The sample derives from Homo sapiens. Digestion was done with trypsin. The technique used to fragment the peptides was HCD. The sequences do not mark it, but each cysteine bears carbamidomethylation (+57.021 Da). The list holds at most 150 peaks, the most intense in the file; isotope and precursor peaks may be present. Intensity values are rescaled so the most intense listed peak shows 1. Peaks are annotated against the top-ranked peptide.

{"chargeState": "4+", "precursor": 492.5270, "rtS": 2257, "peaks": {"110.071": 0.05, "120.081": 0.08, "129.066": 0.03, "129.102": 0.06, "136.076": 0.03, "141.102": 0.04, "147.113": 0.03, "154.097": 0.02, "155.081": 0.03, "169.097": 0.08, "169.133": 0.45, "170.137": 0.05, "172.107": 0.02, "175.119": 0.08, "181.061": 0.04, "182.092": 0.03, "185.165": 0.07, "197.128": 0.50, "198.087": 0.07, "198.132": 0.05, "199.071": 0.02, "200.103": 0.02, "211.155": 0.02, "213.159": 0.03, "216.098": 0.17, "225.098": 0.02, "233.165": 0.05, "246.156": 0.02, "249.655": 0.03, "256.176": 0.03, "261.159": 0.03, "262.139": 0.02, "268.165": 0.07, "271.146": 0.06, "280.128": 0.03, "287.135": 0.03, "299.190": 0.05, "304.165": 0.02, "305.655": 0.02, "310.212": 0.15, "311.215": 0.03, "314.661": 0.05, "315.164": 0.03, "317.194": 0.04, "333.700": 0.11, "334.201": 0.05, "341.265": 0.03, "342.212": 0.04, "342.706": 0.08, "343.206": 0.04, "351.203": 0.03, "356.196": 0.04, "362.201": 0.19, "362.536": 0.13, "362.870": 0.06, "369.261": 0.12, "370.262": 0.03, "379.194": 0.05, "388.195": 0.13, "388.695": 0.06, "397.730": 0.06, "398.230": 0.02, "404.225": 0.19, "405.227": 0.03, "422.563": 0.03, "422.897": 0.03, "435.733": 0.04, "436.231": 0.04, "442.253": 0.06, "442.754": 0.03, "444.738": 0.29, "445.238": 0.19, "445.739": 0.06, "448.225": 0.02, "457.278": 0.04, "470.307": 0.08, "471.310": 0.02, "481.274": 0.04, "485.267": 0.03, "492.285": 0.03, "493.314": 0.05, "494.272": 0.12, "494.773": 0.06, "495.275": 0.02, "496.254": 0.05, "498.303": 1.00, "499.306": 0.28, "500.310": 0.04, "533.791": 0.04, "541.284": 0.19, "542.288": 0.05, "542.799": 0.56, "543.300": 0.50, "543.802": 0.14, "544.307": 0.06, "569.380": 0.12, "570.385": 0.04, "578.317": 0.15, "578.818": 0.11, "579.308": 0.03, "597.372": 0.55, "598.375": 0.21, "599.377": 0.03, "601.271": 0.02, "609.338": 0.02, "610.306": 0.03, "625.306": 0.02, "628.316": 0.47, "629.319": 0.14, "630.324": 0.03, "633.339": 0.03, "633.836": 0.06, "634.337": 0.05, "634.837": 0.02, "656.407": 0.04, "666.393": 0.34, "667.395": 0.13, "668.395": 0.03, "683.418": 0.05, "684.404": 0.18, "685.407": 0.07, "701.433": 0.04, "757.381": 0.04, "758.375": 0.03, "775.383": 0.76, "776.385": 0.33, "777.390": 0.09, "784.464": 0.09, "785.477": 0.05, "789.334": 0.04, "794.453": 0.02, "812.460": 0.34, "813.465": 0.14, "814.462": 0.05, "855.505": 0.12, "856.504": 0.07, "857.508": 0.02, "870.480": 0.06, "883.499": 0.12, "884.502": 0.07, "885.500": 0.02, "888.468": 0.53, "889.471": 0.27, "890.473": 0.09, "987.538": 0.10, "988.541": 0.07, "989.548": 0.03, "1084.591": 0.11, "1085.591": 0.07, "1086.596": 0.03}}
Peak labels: 175.119 -> y1 +R; 246.156 -> y2 +A; 317.194 -> y3 +A; 404.225 -> y4 +S; 541.284 -> y5 +H; 271.146 -> y5 2+; 628.316 -> y6 +S; 314.661 -> y6 2+; 775.383 -> y7 +F; 388.195 -> y7 2+; 888.468 -> y8 +I; 444.738 -> y8 2+; 987.538 -> y9 +V; 494.272 -> y9 2+; 1084.591 -> y10 +P; 542.799 -> y10 2+; 362.201 -> y10 3+; 578.317 -> y11 2+ +A; 256.176 -> b2 +RV; 369.261 -> b3 +L; 498.303 -> b4 +E; 249.655 -> b4 2+; 597.372 -> b5 +V; 299.190 -> b5 2+; 684.404 -> b6 +S; 342.706 -> b6 2+; 812.460 -> b7 +Q; 883.499 -> b8 +A; 442.253 -> b8 2+; 262.139 -> y5-H2O 2+; 610.306 -> y6-H2O; 305.655 -> y6-H2O 2+; 757.381 -> y7-H2O; 379.194 -> y7-H2O 2+; 435.733 -> y8-H2O 2+; 485.267 -> y9-H2O 2+; 533.791 -> y10-H2O 2+; 633.339 -> y12-H2O 2+; 633.836 -> y12-NH3 2+; 120.081 -> b2-NH3 2+; 481.274 -> b4-NH3; 666.393 -> b6-H2O; 333.700 -> b6-H2O 2+; 794.453 -> b7-H2O; 397.730 -> b7-H2O 2+; 341.265 -> a3; 470.307 -> a4; 569.380 -> a5; 656.407 -> a6; 784.464 -> a7; 855.505 -> a8; 141.102 -> int. AP-CO; 169.097 -> int. AP; 169.133 -> int. PV-CO; 172.107 -> int. QA-CO; 185.165 -> int. VL-CO; 197.128 -> int. PV; 198.087 -> int. SQ-H2O; 200.103 -> int. QA; 213.159 -> int. VL; 216.098 -> int. SQ; 225.098 -> int. SH; 233.165 -> int. IF-CO; 261.159 -> int. IF; 268.165 -> int. APV; 287.135 -> int. SQA; 310.212 -> int. PVI; 315.164 -> int. VSQ; 457.278 -> int. PVIF; 110.071 -> imm. H; 170.137 -> int. PV-CO isotope; 198.132 -> int. PV isotope; 311.215 -> int. PVI isotope; 334.201 -> b6-H2O 2+ isotope; 343.206 -> b6 2+ isotope; 362.536 -> y10 3+ isotope; 362.870 -> y10 3+ 2nd isotope; 370.262 -> b3 isotope; 388.695 -> y7 2+ isotope; 398.230 -> b7-H2O 2+ isotope; 405.227 -> y4 isotope; 436.231 -> y8-H2O 2+ isotope; 442.754 -> b8 2+ isotope; 445.238 -> y8 2+ isotope; 445.739 -> y8 2+ 2nd isotope; 471.310 -> a4 isotope; 494.773 -> y9 2+ isotope; 495.275 -> y9 2+ 2nd isotope; 499.306 -> b4 isotope; 500.310 -> b4 2nd isotope; 542.288 -> y5 isotope; 543.300 -> y10 2+ isotope; 543.802 -> y10 2+ 2nd isotope; 544.307 -> y10 2+ 3rd isotope; 570.385 -> a5 isotope; 578.818 -> y11 2+ isotope; 598.375 -> b5 isotope; 599.377 -> b5 2nd isotope; 629.319 -> y6 isotope; 630.324 -> y6 2nd isotope; 634.337 -> y12-NH3 2+ isotope; 634.837 -> y12-NH3 2+ 2nd isotope; 667.395 -> b6-H2O isotope; 668.395 -> b6-H2O 2nd isotope; 685.407 -> b6 isotope; 776.385 -> y7 isotope; 777.390 -> y7 2nd isotope; 813.465 -> b7 isotope; 814.462 -> b7 2nd isotope; 856.504 -> a8 isotope; 857.508 -> a8 2nd isotope; 884.502 -> b8 isotope; 885.500 -> b8 2nd isotope; 889.471 -> y8 isotope; 890.473 -> y8 2nd isotope; 988.541 -> y9 isotope; 989.548 -> y9 2nd isotope; 1085.591 -> y10 isotope; 1086.596 -> y10 2nd isotope
Putative peptide: RVLEVSQAPVIFSHSAAR (prob. 99%)
Modifications: none
Chemical formula: C87H143N27O25
Share of listed intensity explained: 93%
Source protein: Dipeptidase 3 (DPEP3, Q9H4B8)
Location: 277-294
Measured neutral mass: 1966.079 Da